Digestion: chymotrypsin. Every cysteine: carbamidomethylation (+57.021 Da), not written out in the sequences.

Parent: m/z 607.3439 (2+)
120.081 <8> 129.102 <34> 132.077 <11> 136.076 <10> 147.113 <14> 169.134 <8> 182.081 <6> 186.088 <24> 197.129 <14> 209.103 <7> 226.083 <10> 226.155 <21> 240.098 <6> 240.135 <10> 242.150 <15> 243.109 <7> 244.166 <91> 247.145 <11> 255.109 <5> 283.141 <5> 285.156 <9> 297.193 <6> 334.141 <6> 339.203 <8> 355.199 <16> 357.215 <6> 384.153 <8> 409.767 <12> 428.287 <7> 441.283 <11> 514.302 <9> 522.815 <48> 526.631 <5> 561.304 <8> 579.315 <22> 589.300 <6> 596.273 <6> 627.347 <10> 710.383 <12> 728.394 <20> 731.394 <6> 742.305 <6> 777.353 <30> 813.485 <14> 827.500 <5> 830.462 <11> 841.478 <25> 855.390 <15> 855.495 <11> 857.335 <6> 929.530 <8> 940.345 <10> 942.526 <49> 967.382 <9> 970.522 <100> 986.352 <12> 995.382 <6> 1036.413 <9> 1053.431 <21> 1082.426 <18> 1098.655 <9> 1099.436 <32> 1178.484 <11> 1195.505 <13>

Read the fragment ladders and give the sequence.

The precursor at m/z 607.3439, charge 2+, has a neutral mass of 1212.673 Da.

y ladder (C-terminus first), start = water + proton (19.018):
y1 147.113: +128.095 = K
y2 244.166: +97.053 = P
y 1098.655: +854.489 = an unread stretch
Last y ion to MH+: 115.03 = D

Beginning at a proton (1.007), read the b ions from the N-terminus:
b 627.347: +626.340 = an unread stretch
b 728.394: +101.047 = T
b 841.478: +113.084 = L/I
b 970.522: +129.044 = E
From the last b ion to the whole peptide (MH+, less water): 225.15 = perhaps K + P (order unknown)

Between the cleavages of b 627.347 and y 1098.655, by the precursor mass: 511.31 = an unread stretch

So far the sequence reads D(511.31 Da)TLEPK, with masses in place of the unread parts. Each L may be isoleucine.

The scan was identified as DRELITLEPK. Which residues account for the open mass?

Gap 511.31 -> RELI (511.312)
Calculated mass 1212.671 Da; observed 1212.673 Da.

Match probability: 0.99
Fragment annotation: {"y1-18": 129.102, "y1": 147.113, "y2-18": 226.155, "y2": 244.166, "b2-17": 255.109, "y3-18": 355.199, "b3-17": 384.153, "b5": 627.347, "b6-18": 710.383, "b6": 728.394, "a7": 813.485, "b7": 841.478, "a8": 942.526, "b8": 970.522, "y9": 1098.655}